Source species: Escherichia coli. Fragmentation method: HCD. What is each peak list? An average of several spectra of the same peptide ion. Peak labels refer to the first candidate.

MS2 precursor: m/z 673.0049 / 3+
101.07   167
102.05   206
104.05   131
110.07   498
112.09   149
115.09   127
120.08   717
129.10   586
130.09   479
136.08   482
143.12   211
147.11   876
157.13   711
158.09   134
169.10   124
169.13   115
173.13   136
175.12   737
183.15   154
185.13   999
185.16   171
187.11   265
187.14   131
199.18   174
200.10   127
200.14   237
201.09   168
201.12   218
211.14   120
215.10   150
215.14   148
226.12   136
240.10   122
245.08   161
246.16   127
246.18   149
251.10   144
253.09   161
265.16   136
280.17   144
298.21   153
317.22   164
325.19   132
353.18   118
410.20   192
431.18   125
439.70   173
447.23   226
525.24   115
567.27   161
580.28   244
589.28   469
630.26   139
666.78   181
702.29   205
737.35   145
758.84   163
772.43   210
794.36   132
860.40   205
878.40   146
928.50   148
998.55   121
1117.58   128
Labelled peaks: 147.11 = y_1 +K | 246.18 = y_2 +V | 317.22 = y_3 +A | 860.40 = y_17²⁺ | 185.13 = b_2 +IA | 298.21 = b_3 +I | 878.40 = b_9 | 129.10 = y_1-H2O | 130.09 = y_1-NH3 | 157.13 = a_2 | 200.10 = int. AAG | 325.19 = int. NPI | 101.07 = Q immonium
Interpretation: IAIAAGIDDPQNPIGTDAVK plus a potassium ion in place of a proton (+37.956 Da), site not determined
How sure: highly likely